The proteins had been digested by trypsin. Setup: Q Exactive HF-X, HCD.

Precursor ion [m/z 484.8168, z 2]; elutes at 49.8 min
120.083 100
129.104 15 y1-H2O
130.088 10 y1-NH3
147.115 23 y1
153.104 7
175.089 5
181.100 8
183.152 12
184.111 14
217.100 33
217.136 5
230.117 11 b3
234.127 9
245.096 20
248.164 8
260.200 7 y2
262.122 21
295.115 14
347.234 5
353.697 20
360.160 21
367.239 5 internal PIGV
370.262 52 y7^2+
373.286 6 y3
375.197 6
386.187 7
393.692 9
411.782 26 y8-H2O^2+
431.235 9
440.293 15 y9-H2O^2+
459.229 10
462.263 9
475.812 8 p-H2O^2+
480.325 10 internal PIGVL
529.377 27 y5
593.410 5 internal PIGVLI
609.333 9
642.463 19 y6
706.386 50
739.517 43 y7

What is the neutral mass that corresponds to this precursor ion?
Neutral mass: 967.619 Da; formula: (m/z − 1.00728) × 2.

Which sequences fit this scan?
AGTPIGVLIK (confident, 99%)
Likely co-fragmented peptide: FNPFDVTK [z=2] - y2 (248.164), b2 (262.122), y3 (347.234), y4 (462.263), y5 (609.333), y6 (706.386)